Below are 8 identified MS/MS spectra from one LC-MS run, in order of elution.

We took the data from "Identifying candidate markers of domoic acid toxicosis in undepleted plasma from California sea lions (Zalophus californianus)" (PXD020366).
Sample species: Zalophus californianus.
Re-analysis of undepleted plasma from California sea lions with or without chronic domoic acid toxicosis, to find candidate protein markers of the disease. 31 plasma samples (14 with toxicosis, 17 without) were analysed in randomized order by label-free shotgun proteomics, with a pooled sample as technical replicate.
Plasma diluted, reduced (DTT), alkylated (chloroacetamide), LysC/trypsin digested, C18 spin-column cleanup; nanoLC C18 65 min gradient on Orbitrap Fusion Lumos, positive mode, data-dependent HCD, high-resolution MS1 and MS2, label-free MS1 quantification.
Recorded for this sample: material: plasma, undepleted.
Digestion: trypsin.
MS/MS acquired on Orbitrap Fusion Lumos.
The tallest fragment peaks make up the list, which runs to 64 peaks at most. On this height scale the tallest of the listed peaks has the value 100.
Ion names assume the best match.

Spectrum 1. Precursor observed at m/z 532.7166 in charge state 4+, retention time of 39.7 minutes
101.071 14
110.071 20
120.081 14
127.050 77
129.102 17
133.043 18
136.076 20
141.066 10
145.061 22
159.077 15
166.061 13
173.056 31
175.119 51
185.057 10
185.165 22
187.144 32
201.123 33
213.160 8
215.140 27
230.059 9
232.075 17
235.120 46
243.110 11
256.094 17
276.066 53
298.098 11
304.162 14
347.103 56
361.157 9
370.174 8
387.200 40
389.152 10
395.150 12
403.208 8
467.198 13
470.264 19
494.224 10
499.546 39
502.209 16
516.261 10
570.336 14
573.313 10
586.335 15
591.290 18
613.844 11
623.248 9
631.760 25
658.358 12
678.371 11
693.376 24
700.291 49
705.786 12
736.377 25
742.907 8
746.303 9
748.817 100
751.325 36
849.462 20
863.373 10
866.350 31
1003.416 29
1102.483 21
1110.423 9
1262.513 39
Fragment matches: 748.817 (y12++) | 347.103 (DAC(cam) internal) | 276.066 (C(cam)D internal) | 175.119 (y1+) | 700.291 (y11++) | 235.120 (PH internal) | 387.200 (y3+) | 499.546 (y12+++) | 1262.513 (b11+) | 751.325 (y6+) | 866.350 (b8+) | 173.056 (b2+) | 1003.416 (y8+) | 631.760 (b11++) | 145.061 (a2+) | 1102.483 (y9+) | 110.071 (H immonium) | 591.290 (y5+) | 133.043 (C(cam) immonium) | 232.075 (AC(cam) internal) | 502.209 (y8++) | 120.081 (F immonium) | 467.198 (y11+++) | 395.150 (PHC(cam) internal) | 298.098 (HC(cam) internal) | 516.261 (y4-H2O+) | 389.152 (C(cam)DI internal) | 494.224 (PHC(cam)V internal) | 746.303 (PHC(cam)VHD internal) | 623.248 (y10-NH3++) | 370.174 (y3-NH3+)
First choice: GDAC(cam)DIPHC(cam)VHDC(cam)GFPDR
Reliability: 99%
Other candidates: none close
PTMs: carbamidomethylation on C4, carbamidomethylation on C9 and carbamidomethylation on C13
Bonds covered: 11 of 17
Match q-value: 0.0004
Precursor neutral mass: 2126.837 Da
Stretches of unproven order: G1-D2, A3-I6, G14-F15, P16-D17

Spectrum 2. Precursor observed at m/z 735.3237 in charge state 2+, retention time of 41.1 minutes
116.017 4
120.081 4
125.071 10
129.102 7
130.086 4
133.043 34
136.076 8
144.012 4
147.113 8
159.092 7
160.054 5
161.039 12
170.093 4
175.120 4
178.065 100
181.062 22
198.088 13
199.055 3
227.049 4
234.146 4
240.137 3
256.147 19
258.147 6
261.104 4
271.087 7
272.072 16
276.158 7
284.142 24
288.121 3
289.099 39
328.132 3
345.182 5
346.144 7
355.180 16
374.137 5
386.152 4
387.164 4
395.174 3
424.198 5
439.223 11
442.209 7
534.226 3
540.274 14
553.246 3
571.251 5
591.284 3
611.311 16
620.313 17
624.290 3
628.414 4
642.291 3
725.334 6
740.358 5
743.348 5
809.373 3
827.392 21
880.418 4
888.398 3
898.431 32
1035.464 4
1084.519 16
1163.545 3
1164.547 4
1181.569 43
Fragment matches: 1181.569 (y10+) | 289.099 (b2+) | 133.043 (a1+) | 898.431 (y8+) | 284.142 (PW internal) | 827.392 (y7+) | 256.147 (PW-CO internal) | 355.180 (PWA internal) | 611.311 (y5+) | 1084.519 (y9+) | 272.072 (b2-NH3+) | 540.274 (y4+) | 439.223 (y3+) | 136.076 (Y immonium) | 147.113 (y1+) | 159.092 (W immonium) | 129.102 (y1-H2O+) | 276.158 (y2+) | 271.087 (b2-H2O+) | 258.147 (y2-H2O+) | 740.358 (y6+) | 261.104 (a2+) | 1164.547 (y10-NH3+) | 130.086 (y1-NH3+) | 880.418 (y8-H2O+) | 386.152 (b3+) | 288.121 (ASE internal) | 809.373 (y7-H2O+) | 591.284 (y10++) | 1163.545 (y10-H2O+) | 642.291 (PWASEA internal)
First choice: C(cam)QPWASEATYEK
Reliability: 99%
Other candidates: none close
PTMs: carbamidomethylation on C1
Bonds covered: 10 of 11
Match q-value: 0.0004
Precursor neutral mass: 1468.633 Da
Stretches of unproven order: C1-Q2

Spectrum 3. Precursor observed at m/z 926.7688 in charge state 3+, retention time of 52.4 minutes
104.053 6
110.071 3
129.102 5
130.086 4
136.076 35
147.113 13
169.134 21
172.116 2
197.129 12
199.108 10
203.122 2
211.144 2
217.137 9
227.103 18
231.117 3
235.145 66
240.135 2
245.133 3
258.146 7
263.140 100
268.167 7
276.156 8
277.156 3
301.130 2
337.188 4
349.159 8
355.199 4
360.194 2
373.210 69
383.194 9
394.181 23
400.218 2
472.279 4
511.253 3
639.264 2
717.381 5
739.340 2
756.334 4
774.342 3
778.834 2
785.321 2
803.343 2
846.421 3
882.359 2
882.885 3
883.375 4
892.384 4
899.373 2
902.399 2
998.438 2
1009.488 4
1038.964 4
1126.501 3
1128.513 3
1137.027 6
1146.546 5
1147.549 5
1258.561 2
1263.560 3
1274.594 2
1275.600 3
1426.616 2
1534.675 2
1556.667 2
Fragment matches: 263.140 (b2+) | 373.210 (y3+) | 235.145 (a2+) | 136.076 (Y immonium) | 394.181 (b3+) | 169.134 (PV-CO internal) | 227.103 (PE internal) | 147.113 (y1+) | 197.129 (PV internal) | 199.108 (PE-CO internal) | 383.194 (PVAD internal) | 217.137 (ML-CO internal) | 276.156 (y2+) | 258.146 (y2-H2O+) | 268.167 (PVA internal) | 104.053 (M immonium) | 1147.549 (y10+ 13C) | 1146.546 (y10+) | 717.381 (y7+) | 129.102 (y1-H2O+) | 355.199 (y3-H2O+) | 1009.488 (y9+) | 130.086 (y1-NH3+) | 472.279 (y4+) | 231.117 (VM internal) | 245.133 (ML internal) | 511.253 (PVADQ internal) | 110.071 (H immonium) | 846.421 (y8+) | 203.122 (VM-CO internal) | 211.144 (LP internal) | 301.130 (HY internal) | 1274.594 (y11+)
First choice: YVMLPVADQNNC(cam)VQHYEGSTVPEK
Reliability: 90%
Other candidates: none close
PTMs: carbamidomethylation on C12
Bonds covered: 11 of 23
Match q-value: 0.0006
Precursor neutral mass: 2777.285 Da
Stretches of unproven order: Y1-V2, L4-V13, G18-T20

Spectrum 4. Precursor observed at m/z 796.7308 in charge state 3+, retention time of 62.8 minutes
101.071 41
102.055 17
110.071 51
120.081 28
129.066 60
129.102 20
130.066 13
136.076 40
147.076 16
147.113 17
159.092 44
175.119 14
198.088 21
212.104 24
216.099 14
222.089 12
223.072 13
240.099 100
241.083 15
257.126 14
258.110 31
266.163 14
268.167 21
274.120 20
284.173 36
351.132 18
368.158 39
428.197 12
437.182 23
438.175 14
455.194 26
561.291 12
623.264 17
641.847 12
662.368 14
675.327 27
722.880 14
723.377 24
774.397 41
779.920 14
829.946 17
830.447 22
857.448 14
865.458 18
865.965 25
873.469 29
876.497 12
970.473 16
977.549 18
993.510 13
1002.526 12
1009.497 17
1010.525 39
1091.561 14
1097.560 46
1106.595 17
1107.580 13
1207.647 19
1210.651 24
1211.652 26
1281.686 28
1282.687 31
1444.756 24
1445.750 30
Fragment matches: 240.099 (b2-H2O+) | 110.071 (H immonium) | 1097.560 (y9+) | 159.092 (W immonium) | 101.071 (Q immonium) | 774.397 (y6+) | 136.076 (Y immonium) | 368.158 (b3-H2O+) | 1010.525 (y8+) | 284.173 (y2+) | 258.110 (b2+) | 1282.687 (y11+ 13C) | 1445.750 (y12+ 13C) | 873.469 (y7+) | 1281.686 (y11+) | 675.327 (y5+) | 1211.652 (y10+ 13C) | 455.194 (b4-H2O+) | 865.965 (y15++ 13C) | 1444.756 (y12+) | 1210.651 (y10+) | 723.377 (y12++ 13C) | 830.447 (y14++ 13C) | 198.088 (QS-H2O internal) | 129.102 (y1-H2O+) | 274.120 (SW internal) | 865.458 (y15++) | 147.113 (y1+) | 829.946 (y14++) | 102.055 (a1+) | 241.083 (b2-NH3+) | 266.163 (y2-H2O+) | 857.448 (b15++) | 722.880 (y12++) | 216.099 (QS internal) | 257.126 (QQ internal) | 993.510 (y17-NH3++) | 561.291 (y4+)
First choice: EQQSWATLYALSHVVNNYHK
Reliability: 99%
Other candidates: none close
PTMs: none
Bonds covered: 14 of 19
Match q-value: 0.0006
Precursor neutral mass: 2387.171 Da
Stretches of unproven order: E1-Q2, Q3-W5, T7-L8, N17-Y18

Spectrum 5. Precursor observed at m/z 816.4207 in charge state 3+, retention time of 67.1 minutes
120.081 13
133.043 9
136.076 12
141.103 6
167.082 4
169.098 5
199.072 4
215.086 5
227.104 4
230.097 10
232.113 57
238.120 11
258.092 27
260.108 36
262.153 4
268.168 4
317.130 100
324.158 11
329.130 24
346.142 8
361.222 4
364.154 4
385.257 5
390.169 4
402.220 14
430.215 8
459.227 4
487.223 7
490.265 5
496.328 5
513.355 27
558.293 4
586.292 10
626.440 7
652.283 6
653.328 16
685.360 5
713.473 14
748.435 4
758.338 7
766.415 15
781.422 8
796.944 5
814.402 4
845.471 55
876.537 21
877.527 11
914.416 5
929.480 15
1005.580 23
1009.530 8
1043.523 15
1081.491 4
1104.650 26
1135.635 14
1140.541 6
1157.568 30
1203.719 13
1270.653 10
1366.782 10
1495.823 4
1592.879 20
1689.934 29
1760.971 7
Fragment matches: 317.130 (b3+) | 232.113 (a2+) | 845.471 (y14++) | 260.108 (b2+) | 1689.934 (y14+) | 258.092 (PC(cam) internal) | 513.355 (y4+) | 1104.650 (y9+) | 329.130 (PC(cam)A internal) | 1005.580 (y8+) | 876.537 (y7+) | 1592.879 (y13+) | 402.220 (a4+) | 713.473 (y6+) | 1203.719 (y10+) | 136.076 (Y immonium) | 324.158 (PPE internal) | 1366.782 (y11+) | 230.097 (PC(cam)-CO internal) | 586.292 (PPEYV internal) | 133.043 (a1+) | 1009.530 (y17++) | 430.215 (b4+) | 1760.971 (y15+) | 487.223 (PPEY internal) | 758.338 (b7+) | 626.440 (y5+) | 652.283 (PC(cam)APPE internal) | 141.103 (AP-CO internal) | 496.328 (y4-NH3+) | 796.944 (y13++) | 685.360 (PPEYVV internal) | 169.098 (AP internal) | 227.104 (PE internal) | 268.168 (GLP internal) | 1081.491 (b10+) | 1495.823 (y12+) | 390.169 (PEY internal)
First choice: C(cam)VGLPC(cam)APPEYVVEYSIPLRK
Reliability: 99%
Other candidates: none close
PTMs: carbamidomethylation on C1 and carbamidomethylation on C6
Bonds covered: 15 of 20
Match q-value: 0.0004
Precursor neutral mass: 2446.240 Da
Stretches of unproven order: C1-V2, P5-C6, P18-K21
Probable co-eluting peptide: ESFLNNYIYEVSR (2+, m/z 817.40): 262.153 (y2+) | 361.222 (y3+) | 364.154 (b3+) | 490.265 (y4+) | 653.328 (y5+) | 766.415 (y6+) | 929.480 (y7+) | 1043.523 (y8+) | 1157.568 (y9+) | 1270.653 (y10+)

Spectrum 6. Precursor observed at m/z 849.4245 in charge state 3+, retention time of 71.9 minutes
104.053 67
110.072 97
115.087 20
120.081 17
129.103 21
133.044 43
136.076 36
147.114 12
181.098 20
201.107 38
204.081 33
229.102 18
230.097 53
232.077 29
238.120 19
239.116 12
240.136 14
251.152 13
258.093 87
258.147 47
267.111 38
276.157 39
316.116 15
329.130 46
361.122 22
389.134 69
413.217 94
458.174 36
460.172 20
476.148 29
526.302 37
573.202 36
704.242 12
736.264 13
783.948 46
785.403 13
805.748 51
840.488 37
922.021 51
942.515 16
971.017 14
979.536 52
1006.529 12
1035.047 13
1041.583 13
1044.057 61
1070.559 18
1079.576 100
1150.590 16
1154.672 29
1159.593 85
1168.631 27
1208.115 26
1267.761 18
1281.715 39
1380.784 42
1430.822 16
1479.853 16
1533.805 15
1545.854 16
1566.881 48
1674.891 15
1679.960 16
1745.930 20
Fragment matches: 1079.576 (y18++) | 110.072 (H immonium) | 413.217 (y3+) | 258.093 (PC(cam) internal) | 1159.593 (y19++) | 389.134 (b3+) | 104.053 (M immonium) | 1044.057 (y17++) | 230.097 (PC(cam)-CO internal) | 979.536 (y16++) | 805.748 (y20+++) | 922.021 (y15++) | 1566.881 (y13+) | 258.147 (y2-H2O+) | 783.948 (y13++) | 329.130 (PC(cam)A internal) | 133.044 (C(cam) immonium) | 1380.784 (y11+) | 1281.715 (y10+) | 276.157 (y2+) | 267.111 (HE internal) | 201.107 (a2+) | 840.488 (y14++) | 526.302 (y4+) | 573.202 (PC(cam)AED internal) | 136.076 (Y immonium) | 458.174 (PC(cam)AE internal) | 204.081 (C(cam)A-CO internal) | 476.148 (C(cam)AED internal) | 232.077 (C(cam)A internal) | 1168.631 (y9+) | 1208.115 (y20++) | 361.122 (C(cam)AE internal) | 129.103 (y1-H2O+) | 460.172 (b4+) | 229.102 (b2+) | 1479.853 (y12+) | 1150.590 (y19-H2O++) | 1679.960 (y14+) | 316.116 (AED internal) | 971.017 (y16-NH3++) | 251.152 (LH internal) | 736.264 (PC(cam)AEDY internal) | 1035.047 (y17-H2O++) | 785.403 (y6+) | 704.242 (b6+) | 147.114 (y1+) | 239.116 (HE-CO internal)
First choice: MPC(cam)AEDYLSVVLNRLC(cam)VLHEK
Reliability: 99%
Other candidates: none close
PTMs: carbamidomethylation on C3 and carbamidomethylation on C16
Bonds covered: 17 of 20
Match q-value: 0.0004
Precursor neutral mass: 2545.252 Da
Stretches of unproven order: N13-L15, C16-V17

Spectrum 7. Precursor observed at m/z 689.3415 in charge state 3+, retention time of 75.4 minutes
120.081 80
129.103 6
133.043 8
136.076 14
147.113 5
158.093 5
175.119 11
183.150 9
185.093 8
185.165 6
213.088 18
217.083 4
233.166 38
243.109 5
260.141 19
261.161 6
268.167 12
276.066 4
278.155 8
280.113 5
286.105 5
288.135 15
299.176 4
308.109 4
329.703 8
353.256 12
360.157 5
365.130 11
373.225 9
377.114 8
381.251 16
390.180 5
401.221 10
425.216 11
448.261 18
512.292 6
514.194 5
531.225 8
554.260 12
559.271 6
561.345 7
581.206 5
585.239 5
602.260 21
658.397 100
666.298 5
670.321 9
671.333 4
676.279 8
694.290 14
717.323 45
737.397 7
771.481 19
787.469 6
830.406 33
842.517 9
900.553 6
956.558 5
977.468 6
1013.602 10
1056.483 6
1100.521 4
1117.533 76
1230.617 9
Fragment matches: 658.397 (y6+) | 120.081 (F immonium) | 602.260 (PDFGNA internal) | 771.481 (y7+) | 448.261 (y4+) | 381.251 (IPIG internal) | 694.290 (b6+) | 268.167 (GLP internal) | 365.130 (C(cam)FG internal) | 373.225 (y3-H2O+) | 842.517 (y8+) | 278.155 (y2+) | 676.279 (b6-H2O+) | 531.225 (PDFGN internal) | 377.114 (b3+) | 133.043 (C(cam) immonium) | 329.703 (y6++) | 561.345 (y5+) | 512.292 (PIGLM internal) | 129.103 (y1-H2O+) | 666.298 (a6+) | 581.206 (b5+) | 390.180 (FGNA internal) | 243.109 (GNA internal) | 147.113 (y1+) | 956.558 (y9+) | 360.157 (PDF internal) | 217.083 (b2+)
First choice: TDC(cam)FGLPDFGNAIPIGLMK
Reliability: 99%
Other candidates: none close
PTMs: carbamidomethylation on C3
Bonds covered: 12 of 18
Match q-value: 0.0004
Precursor neutral mass: 2065.003 Da
Stretches of unproven order: T1-D2, F4-G5, P7-G10, G16-L17

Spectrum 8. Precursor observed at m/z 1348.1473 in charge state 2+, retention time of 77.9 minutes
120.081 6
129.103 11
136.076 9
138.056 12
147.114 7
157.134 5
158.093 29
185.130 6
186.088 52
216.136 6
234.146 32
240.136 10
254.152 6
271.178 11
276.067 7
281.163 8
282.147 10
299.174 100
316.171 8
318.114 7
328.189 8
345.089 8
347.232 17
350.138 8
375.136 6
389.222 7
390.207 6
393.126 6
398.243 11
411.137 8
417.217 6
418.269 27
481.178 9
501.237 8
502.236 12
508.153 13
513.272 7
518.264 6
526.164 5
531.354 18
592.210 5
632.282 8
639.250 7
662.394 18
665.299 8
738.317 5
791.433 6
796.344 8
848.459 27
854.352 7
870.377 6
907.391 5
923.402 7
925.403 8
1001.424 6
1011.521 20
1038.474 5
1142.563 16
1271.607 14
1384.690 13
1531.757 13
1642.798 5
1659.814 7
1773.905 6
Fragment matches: 299.174 (b3+) | 186.088 (b2+) | 234.146 (y2+) | 158.093 (a2+) | 418.269 (y4+) | 848.459 (y8+) | 1011.521 (y9+) | 531.354 (y5+) | 662.394 (y6+) | 347.232 (y3+) | 1142.563 (y10+) | 1271.607 (y11+) | 1531.757 (y13+) | 1384.690 (y12+) | 398.243 (b4+) | 271.178 (a3+) | 129.103 (y1-H2O+) | 282.147 (b3-NH3+) | 136.076 (Y immonium) | 481.178 (EMYG internal) | 350.138 (YGE internal) | 316.171 (MLA internal) | 281.163 (b3-H2O+) | 328.189 (IVD internal) | 411.137 (C(cam)SY internal) | 513.272 (b5+) | 276.067 (DC(cam) internal) | 923.402 (b8+) | 318.114 (GEM internal) | 389.222 (LQF internal) | 1659.814 (y14+) | 147.114 (y1+) | 375.136 (VDC(cam) internal) | 393.126 (C(cam)SY-H2O internal) | 390.207 (FLE internal) | 216.136 (y2-H2O+) | 185.130 (AI internal) | 791.433 (y7+) | 518.264 (QFLE internal) | 120.081 (F immonium) | 526.164 (DC(cam)SY internal) | 1642.798 (y14-NH3+) | 157.134 (AI-CO internal)
First choice: NAIVDC(cam)SYLQFLEMYGEMLAISK
Reliability: 99%
Other candidates: none close
PTMs: carbamidomethylation on C6
Bonds covered: 19 of 22
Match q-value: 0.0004
Precursor neutral mass: 2694.280 Da
Stretches of unproven order: N1-A2, C6-Y8